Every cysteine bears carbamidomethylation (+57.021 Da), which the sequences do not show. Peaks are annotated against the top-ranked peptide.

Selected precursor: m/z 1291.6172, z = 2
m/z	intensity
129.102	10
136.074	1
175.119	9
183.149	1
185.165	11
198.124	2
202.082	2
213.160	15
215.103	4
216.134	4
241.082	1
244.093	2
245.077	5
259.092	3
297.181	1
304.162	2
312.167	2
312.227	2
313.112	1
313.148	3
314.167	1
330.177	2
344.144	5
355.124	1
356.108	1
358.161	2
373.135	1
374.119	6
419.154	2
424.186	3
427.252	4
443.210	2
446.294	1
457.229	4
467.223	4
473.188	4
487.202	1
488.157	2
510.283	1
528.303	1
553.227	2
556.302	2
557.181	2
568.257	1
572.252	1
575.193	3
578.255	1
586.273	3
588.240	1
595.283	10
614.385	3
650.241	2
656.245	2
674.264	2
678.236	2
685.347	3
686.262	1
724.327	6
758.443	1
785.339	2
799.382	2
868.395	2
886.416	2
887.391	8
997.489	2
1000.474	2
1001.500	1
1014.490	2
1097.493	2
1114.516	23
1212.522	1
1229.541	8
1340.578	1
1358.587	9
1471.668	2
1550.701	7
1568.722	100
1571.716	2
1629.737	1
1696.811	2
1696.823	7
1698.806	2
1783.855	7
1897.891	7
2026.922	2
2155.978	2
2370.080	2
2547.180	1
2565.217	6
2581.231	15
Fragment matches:
ion	m/z
y1 +R	175.119
y2 +E	304.162
y3 +Y	467.223
y4 +Q	595.283
y5 +E	724.327
y6 +Y	887.391
y7 +L	1000.474
y8 +N	1114.516
y9 +D	1229.541
y10 +E	1358.587
y11 +I	1471.668
y12 +P	1568.722
y13 +K	1696.823
y14 +S	1783.855
y15 +N	1897.891
y16 +E	2026.922
y17 +E	2155.978
y19 +VD	2370.080
b2 +LV	213.160
b3 +V	312.227
b4 +D	427.252
b5 +E	556.302
b6 +E	685.347
b7 +N	799.382
b8 +S	886.416
y4-NH3	578.255
y8-NH3	1097.493
y9-NH3	1212.522
y10-H2O	1340.578
y12-H2O	1550.701
b9-NH3	997.489
a2	185.165
a5	528.303
int. SK-H2O	198.124
int. NS	202.082
int. VD	215.103
int. SK	216.134
int. EE-H2O	241.082
int. EN	244.093
int. DE	245.077
int. EE	259.092
int. NSK-H2O	312.167
int. NSK	330.177
int. VDE	344.144
int. EEN-H2O	355.124
int. DEE-H2O	356.108
int. IED	358.161
int. EEN	373.135
int. DEE	374.119
int. VVDE	443.210
int. VDEE	473.188
Imm-Y	136.074
Potential peptides: {"LVVDEENSKPIEDNLYEQYER": 0.99}
Modifications: none; Molecular formula: C112H172N28O42; Monoisotopic mass: 2581.2184 Da; Precursor error: +0.6 ppm; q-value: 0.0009; Neutral mass: 2581.220 Da; Order not fixed by the main ion series: L1-V2

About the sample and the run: The study's record names Spodoptera frugiperda and Trichoplusia ni. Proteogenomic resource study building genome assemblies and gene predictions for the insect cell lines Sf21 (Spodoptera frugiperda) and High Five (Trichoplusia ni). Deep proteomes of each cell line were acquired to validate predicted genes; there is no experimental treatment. Experimental condition: strain: Sf21; material: cells; extract: tryptic peptides, high pH reversed-phase prefractionated; method: MaxQuant Andromeda peak list, HCD FTMS. Digestion: trypsin. These are deconvoluted peaks, so an ion of higher charge, the precursor included, can appear at its 1+ m/z.